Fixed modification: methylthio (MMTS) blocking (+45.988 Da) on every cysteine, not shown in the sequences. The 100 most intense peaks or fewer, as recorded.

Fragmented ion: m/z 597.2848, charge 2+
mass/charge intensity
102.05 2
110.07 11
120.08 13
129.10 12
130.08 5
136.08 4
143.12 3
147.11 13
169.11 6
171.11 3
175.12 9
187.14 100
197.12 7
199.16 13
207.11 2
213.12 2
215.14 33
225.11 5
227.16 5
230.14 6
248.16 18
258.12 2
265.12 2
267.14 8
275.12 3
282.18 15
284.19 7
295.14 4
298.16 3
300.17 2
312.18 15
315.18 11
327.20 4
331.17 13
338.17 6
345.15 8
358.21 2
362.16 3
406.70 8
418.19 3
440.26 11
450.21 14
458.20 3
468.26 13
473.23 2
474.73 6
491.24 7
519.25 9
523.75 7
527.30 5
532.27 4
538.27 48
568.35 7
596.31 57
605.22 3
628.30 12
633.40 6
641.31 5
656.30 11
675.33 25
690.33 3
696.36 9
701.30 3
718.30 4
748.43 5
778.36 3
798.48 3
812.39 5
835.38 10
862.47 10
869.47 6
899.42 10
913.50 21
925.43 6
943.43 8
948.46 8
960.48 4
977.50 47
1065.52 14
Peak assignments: imm H = 110.07; imm F = 120.08; y1 = 175.12; b2 = 295.14; y2 = 312.18; int SHH = 362.16; y6++ = 406.70; y7++ = 450.21; y8++ = 523.75; y4 = 538.27; a5 = 628.30; b5 = 656.30; y5 = 675.33; y6 = 812.39; y7 = 899.42
Putative peptide: FFSHHPEHR
Match probability: 99%
Elemental formula: C55H72N18O13 | Calculated monoisotopic mass: 1192.5526 Da | Precursor error: +2.0 ppm | Matched intensity: 24% | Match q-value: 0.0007 | Source protein: Myoglobin-1 (myb-1, G3C8V8) | Organism: Heligmosomoides polygyrus | Measured neutral mass: 1192.555 Da

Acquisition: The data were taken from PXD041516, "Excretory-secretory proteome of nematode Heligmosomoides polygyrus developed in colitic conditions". The sample was prepared from Heligmosomoides polygyrus bakeri. The study compares the excretory-secretory proteins of Heligmosomoides polygyrus bakeri fourth-stage larvae, males and females, that developed in mice with dextran sulphate sodium-induced colitis or in untreated control mice. Larvae were collected six days after infection, cultured by sex, and their secreted proteins identified by LC-MS/MS. Sample conditions: material: excretory-secretory products; time: L4 stage (6 days post infection). The protein sample was treated with trypsin for digestion. Measured on LTQ Orbitrap Elite.